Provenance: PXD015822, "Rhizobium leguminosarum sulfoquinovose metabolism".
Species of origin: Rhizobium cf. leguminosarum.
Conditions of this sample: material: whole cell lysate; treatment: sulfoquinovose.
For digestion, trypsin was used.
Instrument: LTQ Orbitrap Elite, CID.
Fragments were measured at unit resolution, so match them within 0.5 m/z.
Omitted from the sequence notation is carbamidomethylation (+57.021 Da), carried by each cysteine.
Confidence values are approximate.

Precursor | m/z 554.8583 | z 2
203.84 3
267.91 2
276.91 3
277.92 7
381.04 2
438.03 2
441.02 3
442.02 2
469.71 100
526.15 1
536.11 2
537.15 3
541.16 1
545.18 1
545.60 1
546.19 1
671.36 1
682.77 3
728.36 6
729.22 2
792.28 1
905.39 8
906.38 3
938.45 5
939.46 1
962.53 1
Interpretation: GLPLGLQLIGK
Chance of being right: 99%
Mods: none; Molecular formula: C52H93N13O13; Explained intensity: 79%; Backbone bonds with an ion: 4 of 10; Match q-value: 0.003; Observed mass: 1107.702 Da; Residues the ladder does not order: G1-L2, P3-L4, G5-L8, G10-K11
Identified fragments: {"y2": 203.84, "y9^2+": 469.71, "y7": 728.36, "y7 13C": 729.22, "b8": 792.28, "b9": 905.39, "b9 13C": 906.38, "y9": 938.45, "y9 13C": 939.46}